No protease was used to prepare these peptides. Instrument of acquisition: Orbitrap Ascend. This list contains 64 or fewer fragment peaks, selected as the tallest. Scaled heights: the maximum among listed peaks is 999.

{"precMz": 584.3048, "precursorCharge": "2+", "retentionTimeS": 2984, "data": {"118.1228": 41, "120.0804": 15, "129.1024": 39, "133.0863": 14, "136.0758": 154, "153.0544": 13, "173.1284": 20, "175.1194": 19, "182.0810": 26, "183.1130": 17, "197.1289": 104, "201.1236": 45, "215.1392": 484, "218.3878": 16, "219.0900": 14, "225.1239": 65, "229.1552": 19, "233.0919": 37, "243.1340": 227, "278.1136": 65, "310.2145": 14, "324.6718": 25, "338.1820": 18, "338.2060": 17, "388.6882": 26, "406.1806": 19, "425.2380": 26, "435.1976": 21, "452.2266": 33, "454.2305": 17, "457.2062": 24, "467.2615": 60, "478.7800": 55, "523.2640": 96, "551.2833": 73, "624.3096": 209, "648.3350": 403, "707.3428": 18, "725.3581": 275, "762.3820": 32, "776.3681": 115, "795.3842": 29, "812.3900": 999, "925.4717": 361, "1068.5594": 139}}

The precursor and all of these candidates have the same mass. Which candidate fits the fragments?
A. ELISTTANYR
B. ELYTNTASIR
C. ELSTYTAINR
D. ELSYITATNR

Which one? A, ELISTTANYR. The b and y ions that match come to 9 for A, 3 for B, 3 for C and 3 for D.

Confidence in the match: 0.99
Fragment assignments: immonium Y (136.0758), int. IS-CO (173.1284), y1 (175.1194), int. IS-H2O (183.1130), int. IS (201.1236), a2 (215.1392), b2-H2O (225.1239), b2 (243.1340), int. NY (278.1136), y2 (338.1820), b3-H2O (338.2060), b4-H2O (425.2380), y3-NH3 (435.1976), y3 (452.2266), y8-H2O++ (454.2305), y4 (523.2640), y5 (624.3096), y6-H2O (707.3428), y6 (725.3581), y7 (812.3900), y8 (925.4717)